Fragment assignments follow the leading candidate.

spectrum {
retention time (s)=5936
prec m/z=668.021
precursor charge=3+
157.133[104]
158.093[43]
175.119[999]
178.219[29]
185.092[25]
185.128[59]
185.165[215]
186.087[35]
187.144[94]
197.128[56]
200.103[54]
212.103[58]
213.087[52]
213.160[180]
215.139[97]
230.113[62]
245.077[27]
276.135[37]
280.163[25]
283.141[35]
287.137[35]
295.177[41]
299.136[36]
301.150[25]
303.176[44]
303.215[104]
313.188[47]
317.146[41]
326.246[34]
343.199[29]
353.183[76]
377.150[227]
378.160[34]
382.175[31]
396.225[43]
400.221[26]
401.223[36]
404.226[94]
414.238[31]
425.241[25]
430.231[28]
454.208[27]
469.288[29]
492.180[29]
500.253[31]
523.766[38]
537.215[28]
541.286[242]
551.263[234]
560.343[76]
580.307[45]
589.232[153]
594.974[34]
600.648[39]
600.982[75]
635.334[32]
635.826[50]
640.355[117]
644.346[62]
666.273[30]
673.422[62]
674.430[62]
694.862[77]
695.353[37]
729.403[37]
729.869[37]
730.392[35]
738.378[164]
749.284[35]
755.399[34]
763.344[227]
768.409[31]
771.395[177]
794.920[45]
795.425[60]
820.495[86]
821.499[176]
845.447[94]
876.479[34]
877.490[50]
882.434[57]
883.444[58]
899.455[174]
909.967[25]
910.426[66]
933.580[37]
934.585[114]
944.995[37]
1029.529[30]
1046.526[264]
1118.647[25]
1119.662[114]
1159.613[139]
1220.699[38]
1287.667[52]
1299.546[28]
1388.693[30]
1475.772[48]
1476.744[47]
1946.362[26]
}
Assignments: 175.119 = y1 +R | 303.176 = y2 +Q | 404.226 = y3 +T | 541.286 = y4 +H | 640.355 = y5 +V | 771.395 = y6 +M | 899.455 = y7 +Q | 1046.526 = y8 +F | 523.766 = y8(2+) | 1159.613 = y9 +L | 580.307 = y9(2+) | 1287.667 = y10 +Q | 694.862 = y11(2+) +T | 738.378 = y12(2+) +S | 794.920 = y13(2+) +L | 845.447 = y14(2+) +T | 944.995 = y16(2+) +AQ | 185.128 = b2 +LA | 313.188 = b3 +Q | 414.238 = b4 +T | 158.093 = y1-NH3 | 882.434 = y7-NH3 | 635.334 = y10-H2O(2+) | 635.826 = y10-NH3(2+) | 729.869 = y12-NH3(2+) | 295.177 = b3-H2O | 396.225 = b4-H2O | 157.133 = a2 | 200.103 = int. AQ | 212.103 = int. QT-H2O | 230.113 = int. QT | 276.135 = int. FQ | 283.141 = int. AQT-H2O | 299.136 = int. STQ-H2O | 301.150 = int. AQT | 317.146 = int. STQ | 343.199 = int. QTL | 430.231 = int. QTLS | 795.425 = y13(2+) iso1 | 883.444 = y7-NH3 iso1
Sequence: LAQTLSTQLFQMVHTQR
Match confidence: high, 99%
Other candidates: none found
Modifications: none; Molecular formula: C87H144N26O26S; Monoisotopic mass: 2001.0466 Da; Bond coverage: 16 of 16; Protein match: Arfaptin-1 (ARFIP1, P53367); Protein positions: 178-194; Protein's organism: Homo sapiens; Precursor neutral mass: 2001.041 Da
Likely co-fragmented peptide: LTGQLFLGGSIVK (2+, m/z 666.90): 215.139 = b2 | 400.221 = b4 | 560.343 = y6 | 673.422 = y7 | 820.495 = y8 | 933.580 = y9

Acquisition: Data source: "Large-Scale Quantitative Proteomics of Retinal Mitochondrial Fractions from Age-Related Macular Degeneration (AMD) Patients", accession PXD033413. Organism of origin: Homo sapiens. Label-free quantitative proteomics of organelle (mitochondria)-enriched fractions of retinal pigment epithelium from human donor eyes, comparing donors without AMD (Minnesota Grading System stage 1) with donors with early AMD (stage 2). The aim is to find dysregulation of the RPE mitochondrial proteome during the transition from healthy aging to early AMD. Sample details: material: retinal pigment epithelium, organelle-enriched fraction; clinical group: early AMD (Minnesota Grading System stage 2). The peptides come from proteins digested with trypsin. The instrument used was Orbitrap Fusion Lumos.